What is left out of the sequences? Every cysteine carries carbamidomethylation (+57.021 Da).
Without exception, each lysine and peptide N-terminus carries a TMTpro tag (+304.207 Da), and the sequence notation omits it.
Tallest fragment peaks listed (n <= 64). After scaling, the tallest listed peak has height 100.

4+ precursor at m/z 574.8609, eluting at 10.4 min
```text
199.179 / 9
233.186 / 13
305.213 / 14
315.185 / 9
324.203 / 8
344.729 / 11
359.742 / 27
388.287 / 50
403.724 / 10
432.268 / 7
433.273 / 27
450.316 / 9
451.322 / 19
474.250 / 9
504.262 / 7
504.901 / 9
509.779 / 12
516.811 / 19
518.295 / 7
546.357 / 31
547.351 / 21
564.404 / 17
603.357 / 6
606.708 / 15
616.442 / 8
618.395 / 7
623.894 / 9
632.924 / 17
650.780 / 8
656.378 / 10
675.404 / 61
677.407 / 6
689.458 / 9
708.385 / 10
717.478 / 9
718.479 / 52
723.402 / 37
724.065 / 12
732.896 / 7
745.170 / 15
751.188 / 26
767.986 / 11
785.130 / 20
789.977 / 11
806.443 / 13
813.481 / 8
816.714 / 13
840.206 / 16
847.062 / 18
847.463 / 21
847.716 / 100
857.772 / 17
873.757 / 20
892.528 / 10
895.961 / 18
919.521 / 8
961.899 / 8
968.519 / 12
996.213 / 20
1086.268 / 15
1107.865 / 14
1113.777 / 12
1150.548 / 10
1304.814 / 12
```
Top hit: QLEMILNKPGLK, probability 99%
Mods: only the fixed ones; Elemental formula: C86[13C]21H185N19[15N]6O26S; Monoisotopic mass: 2295.4170 Da; Precursor mass error: -1.1 ppm; Explained intensity: 28%; Bonds covered: 9 of 11; Precursor neutral mass: 2295.414 Da
Peak labels: 675.404 is b3 | 718.479 is y4 | 546.357 is b2 | 359.742 is y4²⁺ | 433.273 is b1 | 451.322 is y1 | 564.404 is y2 | 632.924 is y6²⁺ | 305.213 is intact tag | 806.443 is b4 | 789.977 is b8²⁺ | 689.458 is y7²⁺ | 919.521 is b5

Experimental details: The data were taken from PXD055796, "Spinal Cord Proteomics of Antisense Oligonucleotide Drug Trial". Sample from Homo sapiens. Sample conditions: run type: fraction series; material: spinal cord tissue; extract: high-pH reversed-phase peptide fraction; fraction: 54. Proteolysis was carried out with trypsin. Spectra from Orbitrap Astral, fragmentation method HCD.